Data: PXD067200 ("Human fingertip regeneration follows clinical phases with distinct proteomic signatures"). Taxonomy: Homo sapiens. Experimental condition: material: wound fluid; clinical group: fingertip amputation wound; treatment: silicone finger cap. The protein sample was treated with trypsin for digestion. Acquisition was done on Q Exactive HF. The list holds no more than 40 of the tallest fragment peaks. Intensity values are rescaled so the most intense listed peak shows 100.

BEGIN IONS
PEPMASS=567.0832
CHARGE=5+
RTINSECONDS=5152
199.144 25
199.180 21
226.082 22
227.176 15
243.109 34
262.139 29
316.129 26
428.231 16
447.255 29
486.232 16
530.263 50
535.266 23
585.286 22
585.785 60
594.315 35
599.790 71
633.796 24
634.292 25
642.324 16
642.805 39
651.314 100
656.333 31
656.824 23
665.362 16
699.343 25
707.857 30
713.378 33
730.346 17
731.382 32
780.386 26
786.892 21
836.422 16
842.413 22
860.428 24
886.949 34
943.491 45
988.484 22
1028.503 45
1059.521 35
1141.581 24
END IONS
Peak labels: 262.14 = y2, 447.26 = y4, 731.38 = y6, 860.43 = y7, 988.48 = y8, 1059.52 = y9, 530.26 = y9^2, 651.31 = y11^2, 707.86 = y12^2, 886.95 = b15^2, 713.38 = y6-18, 842.41 = y7-18, 486.23 = y8-17^2, 585.29 = y10-18^2, 585.79 = y10-17^2, 642.81 = y11-17^2, 699.34 = y12-17^2, 199.18 = int. LI-28, 227.18 = int. LI, 243.11 = int. NQ, 316.13 = int. WE
Candidate: SM[+15.9949]GGK[+42.0470]EDLIWELLNQAQEHFGKDK (25%); alternatively SMGGK[+42.0470]EDLIW[+15.9949]ELLNQAQEHFGKDK (10%); alternatively something unlisted (65%)
The doubt is over which residue is modified.
Observed mass: 2830.380 Da